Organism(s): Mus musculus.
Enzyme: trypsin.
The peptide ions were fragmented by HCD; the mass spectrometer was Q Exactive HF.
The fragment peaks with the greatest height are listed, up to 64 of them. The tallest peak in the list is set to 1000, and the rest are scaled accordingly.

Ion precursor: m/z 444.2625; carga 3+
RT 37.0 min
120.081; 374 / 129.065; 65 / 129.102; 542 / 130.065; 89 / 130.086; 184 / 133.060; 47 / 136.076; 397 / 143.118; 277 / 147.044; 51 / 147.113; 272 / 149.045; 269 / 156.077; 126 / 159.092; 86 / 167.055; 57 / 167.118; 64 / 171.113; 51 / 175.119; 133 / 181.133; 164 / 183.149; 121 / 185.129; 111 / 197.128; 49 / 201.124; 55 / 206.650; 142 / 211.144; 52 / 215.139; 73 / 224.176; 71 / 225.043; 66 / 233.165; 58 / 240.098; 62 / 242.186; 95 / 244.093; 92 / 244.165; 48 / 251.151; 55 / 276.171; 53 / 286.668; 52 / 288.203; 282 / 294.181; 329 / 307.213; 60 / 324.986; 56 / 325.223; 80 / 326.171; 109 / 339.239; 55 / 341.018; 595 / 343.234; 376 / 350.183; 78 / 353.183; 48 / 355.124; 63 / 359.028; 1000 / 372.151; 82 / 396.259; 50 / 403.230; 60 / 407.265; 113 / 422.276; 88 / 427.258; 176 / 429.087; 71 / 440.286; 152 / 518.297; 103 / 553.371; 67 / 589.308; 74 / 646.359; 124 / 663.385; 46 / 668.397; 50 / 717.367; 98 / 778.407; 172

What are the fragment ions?
y1 +K at 147.113 | y2 +F at 294.181 | y3 +L at 407.265 | y5 +QQ at 663.385 | y6 +D at 778.407 | b2 +KL at 242.186 | b3 +T at 343.234 | b4 +P at 440.286 | b5 +L at 553.371 | b6 +D at 668.397 | y1-H2O at 129.102 | y1-NH3 at 130.086 | y2-H2O at 276.171 | y4-NH3 at 518.297 | y5-NH3 at 646.359 | b2-H2O at 224.176 | b3-H2O at 325.223 | b4-H2O at 422.276 | internal-PLD at 326.171 | internal-DQQ at 372.151 | immonium F at 120.081

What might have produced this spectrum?
KLTPLDQQLFK 0.99

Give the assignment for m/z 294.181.
The ion observed at m/z 294.181 is y2. It represents the last 2 residues (FK), charge 1+.

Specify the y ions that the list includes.
y1, y2, y3, y5 and y6.